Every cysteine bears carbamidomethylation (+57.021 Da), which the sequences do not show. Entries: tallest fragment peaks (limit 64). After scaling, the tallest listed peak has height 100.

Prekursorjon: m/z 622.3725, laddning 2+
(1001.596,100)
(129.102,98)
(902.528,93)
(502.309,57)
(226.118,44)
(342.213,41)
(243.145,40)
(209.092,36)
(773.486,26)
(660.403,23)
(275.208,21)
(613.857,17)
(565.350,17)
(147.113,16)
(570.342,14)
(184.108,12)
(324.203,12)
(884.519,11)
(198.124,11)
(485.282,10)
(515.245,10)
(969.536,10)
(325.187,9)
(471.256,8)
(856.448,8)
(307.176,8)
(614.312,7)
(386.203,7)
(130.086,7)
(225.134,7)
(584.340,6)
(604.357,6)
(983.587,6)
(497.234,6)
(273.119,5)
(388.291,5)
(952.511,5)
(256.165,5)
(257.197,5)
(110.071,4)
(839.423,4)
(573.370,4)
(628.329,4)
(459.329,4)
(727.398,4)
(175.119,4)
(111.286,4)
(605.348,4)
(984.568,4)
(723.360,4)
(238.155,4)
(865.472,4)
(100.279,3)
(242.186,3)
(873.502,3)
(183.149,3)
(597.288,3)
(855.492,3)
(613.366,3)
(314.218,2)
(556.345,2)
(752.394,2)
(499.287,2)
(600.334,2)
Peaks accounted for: y1 = 147.113, y2 = 275.208, y3 = 388.291, y4 = 459.329, y5 = 573.370, y6 = 660.403, y7 = 773.486, y8 = 902.528, y9 = 1001.596, y10^2 = 565.350, b2 = 243.145, b3 = 342.213, b4 = 471.256, b5 = 584.340, b8 = 856.448, b9 = 969.536, y1-H2O = 129.102, y1-NH3 = 130.086, y2-H2O = 257.197, y5-NH3 = 556.345, y8-H2O = 884.519, y9-H2O = 983.587, y9-NH3 = 984.568, b2-H2O = 225.134, b2-NH3 = 226.118, b3-H2O = 324.203, b3-NH3 = 325.187, b8-NH3 = 839.423, b9-NH3 = 952.511, a3 = 314.218, p-H2O^2 = 613.366, p-NH3^2 = 613.857, internal-IK = 242.186, internal-SNA = 273.119, internal-ISNA = 386.203
Candidates, best first:
* NKVEISNAIKK (confident, 99%)
Explained intensity: 74%; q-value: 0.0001; Protein match: Nuclear autoantigen Sp-100 (SP100, P23497); Protein positions: 60-70; Organism: Homo sapiens; Precursor neutral mass: 1242.730 Da; Order not shown by the fragments: none

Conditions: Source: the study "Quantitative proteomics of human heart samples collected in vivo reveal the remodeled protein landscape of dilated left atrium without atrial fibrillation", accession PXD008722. The sample material stems from Homo sapiens. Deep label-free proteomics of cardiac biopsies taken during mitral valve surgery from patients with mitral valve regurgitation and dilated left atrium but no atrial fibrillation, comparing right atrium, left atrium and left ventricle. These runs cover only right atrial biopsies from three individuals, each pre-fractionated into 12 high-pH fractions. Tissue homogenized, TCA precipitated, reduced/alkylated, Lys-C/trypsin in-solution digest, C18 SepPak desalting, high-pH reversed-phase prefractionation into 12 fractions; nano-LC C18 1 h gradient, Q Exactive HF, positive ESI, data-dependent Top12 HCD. Proteins were proteolysed with trypsin. These are HCD spectra.